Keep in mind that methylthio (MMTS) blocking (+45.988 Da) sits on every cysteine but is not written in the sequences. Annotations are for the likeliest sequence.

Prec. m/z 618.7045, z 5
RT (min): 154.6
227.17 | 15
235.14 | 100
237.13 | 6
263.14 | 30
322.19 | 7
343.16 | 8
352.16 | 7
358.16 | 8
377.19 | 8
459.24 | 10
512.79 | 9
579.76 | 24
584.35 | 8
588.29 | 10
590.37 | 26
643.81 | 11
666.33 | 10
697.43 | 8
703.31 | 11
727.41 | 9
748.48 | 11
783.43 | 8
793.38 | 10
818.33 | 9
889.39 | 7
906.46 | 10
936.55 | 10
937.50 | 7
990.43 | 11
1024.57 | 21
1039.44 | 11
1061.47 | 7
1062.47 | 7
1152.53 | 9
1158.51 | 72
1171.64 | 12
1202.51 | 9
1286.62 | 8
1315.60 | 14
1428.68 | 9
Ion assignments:
  322.19 y2 +FR
  459.24 y3 +H
  588.29 y4 +E
  703.31 y5 +D
  352.16 y5^2
  818.33 y6 +D
  889.39 y7 +A
  990.43 y8 +T
  1061.47 y9 +A
  1158.51 y10 +P
  579.76 y10^2
  1286.62 y11 +K
  643.81 y11^2
  263.14 b2 +YV
  343.16 y5-H2O^2
  235.14 a2
  227.17 internal-IL
  237.13 internal-VH
  1062.47 y9 iso1
Putative peptide: YVILNDVHVDIMDYIKPATADDEHFR
ID confidence: 0.90
Modified residues: none; Elemental formula: C139H209N35O43S; Calculated monoisotopic mass: 3088.4964 Da; Mass error: -3.3 ppm; Matched intensity: 61%; Bond coverage: 11 of 25; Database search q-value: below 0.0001; Protein: Coatomer subunit beta (SEC26, P41810); Protein positions: 832-857; Protein's organism: Saccharomyces cerevisiae; Order not shown by the fragments: Y1-V2, I3-I15, F25-R26

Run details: Taxon: Saccharomyces cerevisiae. Sample conditions: material: whole cell lysate, affinity pulldown eluate; medium: YPD; time: mid-exponential phase. enzyme=trypsin. Data were collected on Q Exactive.